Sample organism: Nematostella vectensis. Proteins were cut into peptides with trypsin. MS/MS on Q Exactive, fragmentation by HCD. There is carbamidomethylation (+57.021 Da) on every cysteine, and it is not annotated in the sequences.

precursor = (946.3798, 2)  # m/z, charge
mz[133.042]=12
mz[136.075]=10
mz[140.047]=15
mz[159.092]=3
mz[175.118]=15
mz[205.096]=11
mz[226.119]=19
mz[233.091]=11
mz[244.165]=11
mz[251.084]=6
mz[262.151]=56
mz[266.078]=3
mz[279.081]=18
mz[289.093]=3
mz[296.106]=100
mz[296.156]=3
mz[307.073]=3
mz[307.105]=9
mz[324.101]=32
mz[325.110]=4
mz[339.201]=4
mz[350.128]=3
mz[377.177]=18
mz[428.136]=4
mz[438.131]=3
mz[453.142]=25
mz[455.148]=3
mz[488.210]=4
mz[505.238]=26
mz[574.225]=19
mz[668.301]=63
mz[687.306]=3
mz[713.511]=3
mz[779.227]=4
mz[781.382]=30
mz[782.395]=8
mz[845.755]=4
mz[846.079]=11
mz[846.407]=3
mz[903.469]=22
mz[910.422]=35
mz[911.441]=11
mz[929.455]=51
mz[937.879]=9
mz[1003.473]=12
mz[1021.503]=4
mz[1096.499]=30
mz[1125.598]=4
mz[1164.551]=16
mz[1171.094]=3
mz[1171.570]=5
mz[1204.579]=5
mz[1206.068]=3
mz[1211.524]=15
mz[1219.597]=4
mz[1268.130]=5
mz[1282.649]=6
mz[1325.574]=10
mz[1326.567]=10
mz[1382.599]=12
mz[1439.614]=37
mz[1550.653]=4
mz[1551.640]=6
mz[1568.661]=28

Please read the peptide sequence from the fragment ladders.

Taking the precursor at m/z 946.3798 with its charge of 2+, we get a neutral mass of 1890.745 Da.

y-ion series, C-terminus onward, starting at 19.018 (water plus a proton):
y1 175.118: +156.100 = R
y2 262.151: +87.033 = S
y3 377.177: +115.026 = D
y4 505.238: +128.061 = Q
y5 668.301: +163.063 = Y
y6 781.382: +113.081 = L/I
y7 910.422: +129.040 = E
y8 1096.499: +186.077 = W
y9 1211.524: +115.025 = D
y10 1325.574: +114.050 = N
y11 1382.599: +57.025 = G
y12 1439.614: +57.015 = G
y13 1568.661: +129.047 = E
Gap from the last y ion to MH+: 323.09 = a gap that could be C(+57.02) + Y

b ions in order from the N-terminus, measured from a proton (1.007):
b2 324.101: +323.094 = a gap that could be C(+57.02) + Y
b3 453.142: +129.041 = E

The steps fix (323.094 Da)EGGNDWELYQDSR, where a mass stands for residues that they leave open. Any L could be I.

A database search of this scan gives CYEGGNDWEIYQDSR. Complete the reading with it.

323.094 = C(cam)Y (calculated 323.094)
Peptide mass: 1890.748 Da (calculated).

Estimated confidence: very high, 99%
Peaks accounted for: 296.106 a2; 668.301 y5; 262.151 y2; 1439.614 y12; 910.422 y7; 324.101 b2; 781.382 y6; 1096.499 y8; 1568.661 y13; 505.238 y4; 453.142 b3; 377.177 y3; 1211.524 y9; 175.118 y1; 1382.599 y11; 133.042 a1; 1326.567 y10 M+1; 136.075 immonium Y; 1325.574 y10; 1551.640 y13-NH3; 1550.653 y13-H2O; 779.227 b7-NH3; 488.210 y4-NH3; 159.092 immonium W